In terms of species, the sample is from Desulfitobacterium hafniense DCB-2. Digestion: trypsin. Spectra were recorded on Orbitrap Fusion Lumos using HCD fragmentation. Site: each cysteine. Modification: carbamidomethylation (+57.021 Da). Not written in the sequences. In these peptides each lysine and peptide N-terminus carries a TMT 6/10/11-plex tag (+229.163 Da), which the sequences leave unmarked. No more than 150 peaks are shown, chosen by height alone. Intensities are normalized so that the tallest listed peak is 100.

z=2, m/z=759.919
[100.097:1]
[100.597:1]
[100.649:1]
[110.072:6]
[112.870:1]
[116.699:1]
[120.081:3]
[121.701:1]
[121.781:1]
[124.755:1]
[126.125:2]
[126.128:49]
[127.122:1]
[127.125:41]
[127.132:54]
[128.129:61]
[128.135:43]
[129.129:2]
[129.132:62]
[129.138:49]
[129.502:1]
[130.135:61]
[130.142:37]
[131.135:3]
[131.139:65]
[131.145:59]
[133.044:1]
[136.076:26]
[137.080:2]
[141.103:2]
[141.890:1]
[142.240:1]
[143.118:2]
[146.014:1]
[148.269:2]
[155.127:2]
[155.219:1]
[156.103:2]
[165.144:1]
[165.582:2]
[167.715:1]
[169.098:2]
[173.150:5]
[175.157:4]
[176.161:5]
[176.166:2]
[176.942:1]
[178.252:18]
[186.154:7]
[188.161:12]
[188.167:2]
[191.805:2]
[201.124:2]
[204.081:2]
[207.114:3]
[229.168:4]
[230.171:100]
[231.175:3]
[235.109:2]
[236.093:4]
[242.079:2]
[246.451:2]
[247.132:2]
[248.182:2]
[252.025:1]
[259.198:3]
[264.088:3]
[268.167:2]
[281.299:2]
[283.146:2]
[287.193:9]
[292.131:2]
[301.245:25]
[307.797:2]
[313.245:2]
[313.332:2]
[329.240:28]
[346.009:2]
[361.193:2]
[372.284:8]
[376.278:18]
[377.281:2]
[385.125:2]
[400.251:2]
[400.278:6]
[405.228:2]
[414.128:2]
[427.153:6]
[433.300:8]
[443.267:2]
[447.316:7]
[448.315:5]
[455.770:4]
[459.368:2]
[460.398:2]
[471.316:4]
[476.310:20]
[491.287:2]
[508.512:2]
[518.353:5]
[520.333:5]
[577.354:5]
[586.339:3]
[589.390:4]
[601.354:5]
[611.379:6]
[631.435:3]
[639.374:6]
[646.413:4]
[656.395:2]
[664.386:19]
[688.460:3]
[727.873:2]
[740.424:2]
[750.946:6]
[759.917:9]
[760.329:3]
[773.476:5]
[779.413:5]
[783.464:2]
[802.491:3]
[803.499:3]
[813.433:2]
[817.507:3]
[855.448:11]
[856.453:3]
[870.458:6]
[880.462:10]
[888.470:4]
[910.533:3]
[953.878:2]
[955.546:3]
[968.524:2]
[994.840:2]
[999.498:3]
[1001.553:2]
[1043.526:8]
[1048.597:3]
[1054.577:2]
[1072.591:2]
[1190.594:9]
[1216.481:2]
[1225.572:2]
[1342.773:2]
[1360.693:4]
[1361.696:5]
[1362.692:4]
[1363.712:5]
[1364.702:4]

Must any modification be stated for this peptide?
Modifications to report: none.

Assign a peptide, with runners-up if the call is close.
VFYTDSGSGK (0.99)

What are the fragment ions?
230.171 = whole tag | 131.139 = reporter | 129.132 = reporter | 128.129 = reporter | 130.135 = reporter | 131.145 = reporter | 127.132 = reporter | 126.128 = reporter | 129.138 = reporter | 128.135 = reporter | 127.125 = reporter | 130.142 = reporter | 329.240 = b1 | 136.076 = Y immonium | 301.245 = a1 | 476.310 = b2 | 664.386 = y5 | 376.278 = y1 | 855.448 = b5 | 880.462 = y7 | 1190.594 = y9 | 759.917 = precursor^2 | 433.300 = y2 | 1043.526 = y8 | 611.379 = a3 | 639.374 = b3 | 779.413 = y6 | 520.333 = y3 | 577.354 = y4 | 120.081 = F immonium | 231.175 = whole tag iso1 | 131.135 = reporter | 856.453 = b5 iso1 | 999.498 = b7 | 129.129 = reporter | 740.424 = b4 | 126.125 = reporter | 137.080 = Y immonium iso1 | 377.281 = y1 iso1 | 127.122 = reporter

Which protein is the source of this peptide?
NADPH-dependent FMN reductase (Dhaf_2588, B8FVA6), residues 100 to 109.

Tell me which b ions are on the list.
b1, b2, b3, b4, b5 and b7.

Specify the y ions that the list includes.
y1, y2, y3, y4, y5, y6, y7, y8 and y9.

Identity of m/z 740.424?
m/z 740.424: b4, the first 4 residues (VFYT), charge 1+.